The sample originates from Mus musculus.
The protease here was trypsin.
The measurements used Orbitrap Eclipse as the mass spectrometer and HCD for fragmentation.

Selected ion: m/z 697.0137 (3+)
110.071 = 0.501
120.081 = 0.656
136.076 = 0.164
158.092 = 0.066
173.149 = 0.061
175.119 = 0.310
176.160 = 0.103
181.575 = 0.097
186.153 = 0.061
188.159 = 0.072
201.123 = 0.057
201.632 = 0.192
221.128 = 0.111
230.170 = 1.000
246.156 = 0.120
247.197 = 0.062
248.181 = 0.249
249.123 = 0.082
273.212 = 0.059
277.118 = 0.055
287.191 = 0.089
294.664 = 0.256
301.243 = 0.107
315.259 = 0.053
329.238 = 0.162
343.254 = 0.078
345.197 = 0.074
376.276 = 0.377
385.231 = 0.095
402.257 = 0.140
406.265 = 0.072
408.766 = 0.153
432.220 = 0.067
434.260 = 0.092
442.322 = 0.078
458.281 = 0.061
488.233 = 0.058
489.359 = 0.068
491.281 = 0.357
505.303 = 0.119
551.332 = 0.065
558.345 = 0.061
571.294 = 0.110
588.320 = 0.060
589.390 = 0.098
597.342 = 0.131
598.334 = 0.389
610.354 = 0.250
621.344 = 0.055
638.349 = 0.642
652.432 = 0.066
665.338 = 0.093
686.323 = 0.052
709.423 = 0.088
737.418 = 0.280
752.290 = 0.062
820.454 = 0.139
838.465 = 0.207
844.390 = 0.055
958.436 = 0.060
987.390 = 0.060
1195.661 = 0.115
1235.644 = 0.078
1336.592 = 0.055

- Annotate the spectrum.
  imm(F) (120.081), y1-NH3 (158.092), y1 (175.119), int(VT) (201.123), y3++ (201.632), int(TF-CO) (221.128), whole tag (230.170), y2 (246.156), int(TF) (249.123), int(FE) (277.118), b1 (287.191), y5++ (294.664), y3-NH3 (385.231), y3 (402.257), a2 (406.265), b2 (434.260), y9++ (488.233), b3 (491.281), y5-NH3 (571.294), y5 (588.320), a4 (610.354), b4 (638.349), y6-NH3 (686.323), a5 (709.423), b5 (737.418), b6-H2O (820.454), b6 (838.465), y8-NH3 (844.390), y9-NH3 (958.436)

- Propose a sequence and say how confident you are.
  [+229.1629]-GFGFVTFENSADADRAR [99%]

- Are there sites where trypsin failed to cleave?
  The number of missed sites is 1: after R15.

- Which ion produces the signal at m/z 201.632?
  You are looking at y3++ at m/z 201.632, which corresponds to the last 3 residues (RAR), charge 2+.

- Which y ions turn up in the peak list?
  y1, y2, y3, y5 and y9.